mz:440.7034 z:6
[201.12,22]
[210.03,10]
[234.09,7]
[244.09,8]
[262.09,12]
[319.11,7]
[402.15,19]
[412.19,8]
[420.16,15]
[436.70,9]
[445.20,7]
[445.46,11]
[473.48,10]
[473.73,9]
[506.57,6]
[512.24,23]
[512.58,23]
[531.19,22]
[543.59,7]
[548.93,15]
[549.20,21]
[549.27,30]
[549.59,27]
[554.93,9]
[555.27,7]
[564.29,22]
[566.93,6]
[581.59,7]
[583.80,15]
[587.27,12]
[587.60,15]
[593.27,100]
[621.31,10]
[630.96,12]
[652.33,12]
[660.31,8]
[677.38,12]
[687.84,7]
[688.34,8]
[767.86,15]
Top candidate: C[Carbamidomethyl]TGTELSLDQC[Carbamidomethyl]AHHGTH[Carbamidomethyl]ITC[Carbamidomethyl]KR
Probability: 35%
Other candidates: C[Carbamidomethyl]TGTELSLDQC[Carbamidomethyl]AHH[Carbamidomethyl]GTHITC[Carbamidomethyl]KR (35%); another sequence or form (30%)
Localization is not certain.
Measured neutral mass: 2638.177 Da
Ion assignments, taking the likeliest candidate: y4 = 564.29, y5 = 677.38, y9++ = 583.80, y10++ = 652.33, y11++ = 687.84, y12++ = 767.86, y12+++ = 512.24, y13+++ = 554.93, y14+++ = 593.27, y15+++ = 630.96, b2 = 262.09, b3 = 319.11, b4 = 420.16, b5 = 549.20, b4-H2O = 402.15, b5-H2O = 531.19, a2 = 234.09, int(LS) = 201.12, int(DQ) = 244.09, y12+++ isotope = 512.58, y11++ isotope = 688.34

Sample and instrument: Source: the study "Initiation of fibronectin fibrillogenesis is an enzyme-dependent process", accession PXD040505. The specimen is from Homo sapiens. Proteins were digested with trypsin. Fragmentation | HCD.